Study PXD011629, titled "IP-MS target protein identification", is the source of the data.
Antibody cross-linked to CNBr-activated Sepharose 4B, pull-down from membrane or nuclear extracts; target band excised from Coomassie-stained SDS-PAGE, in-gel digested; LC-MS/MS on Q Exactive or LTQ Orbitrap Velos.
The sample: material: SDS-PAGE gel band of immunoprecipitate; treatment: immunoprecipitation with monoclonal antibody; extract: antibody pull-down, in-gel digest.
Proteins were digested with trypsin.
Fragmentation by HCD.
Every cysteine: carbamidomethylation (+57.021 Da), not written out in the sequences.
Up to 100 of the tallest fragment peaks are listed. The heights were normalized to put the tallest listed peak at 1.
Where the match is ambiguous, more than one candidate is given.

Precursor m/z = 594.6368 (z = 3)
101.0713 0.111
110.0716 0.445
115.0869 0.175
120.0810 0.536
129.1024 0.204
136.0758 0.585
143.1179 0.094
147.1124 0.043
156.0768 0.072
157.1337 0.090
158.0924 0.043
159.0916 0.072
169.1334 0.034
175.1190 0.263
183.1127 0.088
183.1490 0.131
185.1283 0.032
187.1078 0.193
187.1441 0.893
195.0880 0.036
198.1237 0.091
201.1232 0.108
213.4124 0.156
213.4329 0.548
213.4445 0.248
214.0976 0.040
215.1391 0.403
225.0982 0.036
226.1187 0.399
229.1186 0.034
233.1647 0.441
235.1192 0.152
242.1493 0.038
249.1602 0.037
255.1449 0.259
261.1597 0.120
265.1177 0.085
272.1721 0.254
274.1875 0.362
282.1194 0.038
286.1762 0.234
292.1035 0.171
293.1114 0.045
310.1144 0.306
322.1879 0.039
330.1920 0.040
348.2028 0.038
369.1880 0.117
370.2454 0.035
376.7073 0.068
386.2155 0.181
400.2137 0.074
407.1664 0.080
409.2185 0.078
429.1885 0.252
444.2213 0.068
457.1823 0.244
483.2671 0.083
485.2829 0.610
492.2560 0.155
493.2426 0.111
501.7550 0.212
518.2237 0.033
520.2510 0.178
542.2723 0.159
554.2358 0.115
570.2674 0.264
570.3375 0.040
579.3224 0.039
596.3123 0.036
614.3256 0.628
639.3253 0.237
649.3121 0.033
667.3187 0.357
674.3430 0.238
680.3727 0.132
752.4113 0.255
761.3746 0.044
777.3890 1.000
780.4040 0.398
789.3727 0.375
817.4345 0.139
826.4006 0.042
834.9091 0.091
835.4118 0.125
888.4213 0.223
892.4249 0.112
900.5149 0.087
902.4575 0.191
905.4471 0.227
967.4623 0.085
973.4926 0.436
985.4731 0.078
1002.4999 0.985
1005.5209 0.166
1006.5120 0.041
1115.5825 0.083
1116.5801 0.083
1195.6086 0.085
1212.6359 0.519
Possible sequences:
* IFGDHPIPQYEVNPR 0.99
PTMs: none; Chemical formula: C82H120N22O23; Explained intensity: 62%; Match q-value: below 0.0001; From protein: HAUS augmin-like complex subunit 1 (HAUS1, Q96CS2); Protein's organism: Homo sapiens; Neutral mass: 1780.889 Da
Fragment assignments: y6 at 777.3890; y8 at 1002.4999; y5 at 614.3256; y4 at 485.2829; imm. Y at 136.0758; imm. F at 120.0810; y10 at 1212.6359; imm. H at 110.0716; a2 at 233.1647; internal PQ at 226.1187; b7 at 780.4040; b6 at 667.3187; internal GDH at 310.1144; b5 at 570.2674; y1 at 175.1190; y2-NH3 at 255.1449; a7 at 752.4113; y2 at 272.1721; internal FGDH at 457.1823; a6 at 639.3253; y7 at 905.4471; y7-NH3 at 888.4213; y8++ at 501.7550; y3 at 386.2155; b9 at 1005.5209; a5 at 542.2723; internal HP at 235.1192; y14++ isotope at 835.4118; b2 at 261.1597; y3-NH3 at 369.1880; y8-NH3++ at 493.2426; imm. Q at 101.0713; internal EV-CO at 201.1232; internal PQ-CO at 198.1237; y14++ at 834.9091; internal YE-CO at 265.1177; y10-NH3 at 1195.6086; y9 isotope at 1116.5801; y9 at 1115.5825; internal GDHP at 407.1664; y8-NH3 at 985.4731; y7-H2O++ at 444.2213; internal YE at 293.1114; y13++ at 761.3746; y1-NH3 at 158.0924; y14-NH3++ at 826.4006; internal HPI at 348.2028; y5-H2O at 596.3123; internal EV at 229.1186; b11++ at 649.3121; internal PQYE at 518.2237